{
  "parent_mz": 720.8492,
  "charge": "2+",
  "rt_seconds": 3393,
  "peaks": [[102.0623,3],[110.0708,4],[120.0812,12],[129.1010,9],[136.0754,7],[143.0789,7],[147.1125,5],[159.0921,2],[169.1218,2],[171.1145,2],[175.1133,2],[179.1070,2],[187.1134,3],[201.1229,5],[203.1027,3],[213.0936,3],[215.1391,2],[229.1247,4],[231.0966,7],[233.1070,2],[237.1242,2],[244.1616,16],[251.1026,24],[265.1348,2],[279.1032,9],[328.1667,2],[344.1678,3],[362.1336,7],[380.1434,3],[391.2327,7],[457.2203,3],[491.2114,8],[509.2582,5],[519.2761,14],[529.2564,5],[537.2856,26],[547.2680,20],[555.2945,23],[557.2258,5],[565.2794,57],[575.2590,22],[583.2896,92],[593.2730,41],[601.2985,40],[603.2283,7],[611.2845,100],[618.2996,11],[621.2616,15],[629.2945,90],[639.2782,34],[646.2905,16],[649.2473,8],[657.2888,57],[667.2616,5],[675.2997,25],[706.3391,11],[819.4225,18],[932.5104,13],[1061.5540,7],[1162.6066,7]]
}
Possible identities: {"DYTEILDAEFPK": "fairly confident, 90%"}
Modified residues: none
Formula: C66H97N13O23
Calculated monoisotopic mass: 1439.6820 Da
Explained intensity: 16%
Bonds covered: 8 of 11
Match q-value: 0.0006
Neutral mass: 1439.684 Da
Order taken from the database: D1-Y2, D7-E9
Fragment matches:
  120.0812 imm F
  129.1010 y1-H2O+
  136.0754 imm Y
  147.1125 y1+
  244.1616 y2+
  251.1026 a2+
  362.1336 b3-H2O+
  380.1434 b3+
  391.2327 y3+
  706.3391 y6+
  819.4225 y7+
  932.5104 y8+
  1061.5540 y9+
  1162.6066 y10+

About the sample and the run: Digest: trypsin.